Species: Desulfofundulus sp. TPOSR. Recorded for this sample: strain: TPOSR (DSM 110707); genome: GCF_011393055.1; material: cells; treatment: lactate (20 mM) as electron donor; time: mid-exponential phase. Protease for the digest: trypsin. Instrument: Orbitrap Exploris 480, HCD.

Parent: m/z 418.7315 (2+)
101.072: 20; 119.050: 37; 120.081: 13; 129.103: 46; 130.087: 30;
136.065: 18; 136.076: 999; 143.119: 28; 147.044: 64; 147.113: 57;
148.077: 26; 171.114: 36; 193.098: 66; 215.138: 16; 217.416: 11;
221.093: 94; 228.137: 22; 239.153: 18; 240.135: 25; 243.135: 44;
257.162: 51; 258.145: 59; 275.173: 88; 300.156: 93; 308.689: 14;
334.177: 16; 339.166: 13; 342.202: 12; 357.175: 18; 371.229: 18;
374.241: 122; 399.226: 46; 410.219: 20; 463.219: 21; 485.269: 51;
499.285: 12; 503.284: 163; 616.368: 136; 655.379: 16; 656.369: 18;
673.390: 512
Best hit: YGIEVQK (secure)
PTMs: none; Elemental formula: C38H61N9O12; Mass error: +5.3 ppm; Share of listed intensity explained: 92%; Bond coverage: 6 of 6; Observed mass: 835.448 Da; Peptide ends: one end was not made by the enzyme; Order not shown by the fragments: none
Peak assignments: 101.072: imm. Q, 129.103: y1-H2O+, 130.087: y1-NH3+, 136.076: imm. Y, 143.119: int GI-CO, 147.113: y1+, 171.114: int GI, 193.098: a2+, 215.138: int IE-CO, 221.093: b2+, 228.137: int VQ, 243.135: int IE, 257.162: y2-H2O+, 258.145: y2-NH3+, 275.173: y2+, 300.156: int GIE, 308.689: y5++, 334.177: b3+, 339.166: int EVQ-H2O, 342.202: int IEV, 357.175: int EVQ, 374.241: y3+, 399.226: int GIEV, 410.219: precursor-NH3++, 463.219: b4+, 485.269: y4-H2O+, 503.284: y4+, 616.368: y5+, 655.379: y6-H2O+, 656.369: y6-NH3+, 673.390: y6+